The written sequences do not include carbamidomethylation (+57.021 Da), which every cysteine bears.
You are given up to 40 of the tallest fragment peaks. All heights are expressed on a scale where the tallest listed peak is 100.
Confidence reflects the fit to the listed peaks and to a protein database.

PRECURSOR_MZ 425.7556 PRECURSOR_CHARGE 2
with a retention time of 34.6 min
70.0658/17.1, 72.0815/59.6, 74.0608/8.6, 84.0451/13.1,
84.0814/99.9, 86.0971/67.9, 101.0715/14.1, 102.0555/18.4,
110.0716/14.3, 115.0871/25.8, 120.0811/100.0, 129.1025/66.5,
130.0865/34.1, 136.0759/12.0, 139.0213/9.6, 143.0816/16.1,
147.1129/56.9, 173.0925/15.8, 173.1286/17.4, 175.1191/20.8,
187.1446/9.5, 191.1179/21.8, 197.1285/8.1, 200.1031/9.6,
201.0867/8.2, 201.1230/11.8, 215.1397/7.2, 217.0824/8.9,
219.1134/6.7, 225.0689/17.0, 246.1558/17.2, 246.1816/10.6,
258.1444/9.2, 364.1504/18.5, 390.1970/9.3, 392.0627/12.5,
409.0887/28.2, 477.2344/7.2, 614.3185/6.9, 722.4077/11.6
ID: KSEFLVK
How sure: strong, 95%
Calculated monoisotopic mass: 849.4960 Da
Precursor mass error: +0.8 ppm
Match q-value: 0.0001
Source protein: Xaa-Pro dipeptidase (CELE_K12C11.1, O44995)
Measured neutral mass: 849.497 Da
Identified fragments:
70.0658/17.1 unassigned, 72.0815/59.6 imm(V), 74.0608/8.6 unassigned, 84.0451/13.1 imm(E-H2O),
84.0814/99.9 imm(K-NH3), 86.0971/67.9 imm(L/I), 101.0715/14.1 unassigned, 102.0555/18.4 imm(E),
110.0716/14.3 unassigned, 115.0871/25.8 unassigned, 120.0811/100.0 imm(F), 129.1025/66.5 y1-H2O,
130.0865/34.1 y1-NH3, 136.0759/12.0 unassigned, 139.0213/9.6 unassigned, 143.0816/16.1 unassigned,
147.1129/56.9 y1, 173.0925/15.8 unassigned, 173.1286/17.4 unassigned, 175.1191/20.8 unassigned,
187.1446/9.5 unassigned, 191.1179/21.8 unassigned, 197.1285/8.1 unassigned, 200.1031/9.6 unassigned,
201.0867/8.2 unassigned, 201.1230/11.8 unassigned, 215.1397/7.2 unassigned, 217.0824/8.9 unassigned,
219.1134/6.7 unassigned, 225.0689/17.0 unassigned, 246.1558/17.2 unassigned, 246.1816/10.6 y2,
258.1444/9.2 unassigned, 364.1504/18.5 int SEF, 390.1970/9.3 unassigned, 392.0627/12.5 unassigned,
409.0887/28.2 unassigned, 477.2344/7.2 int SEFL, 614.3185/6.9 unassigned, 722.4077/11.6 y6

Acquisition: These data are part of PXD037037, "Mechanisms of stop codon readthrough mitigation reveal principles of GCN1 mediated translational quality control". The study covers Caenorhabditis elegans and Homo sapiens. Digestion protease: trypsin. Acquired on Q Exactive HF with HCD.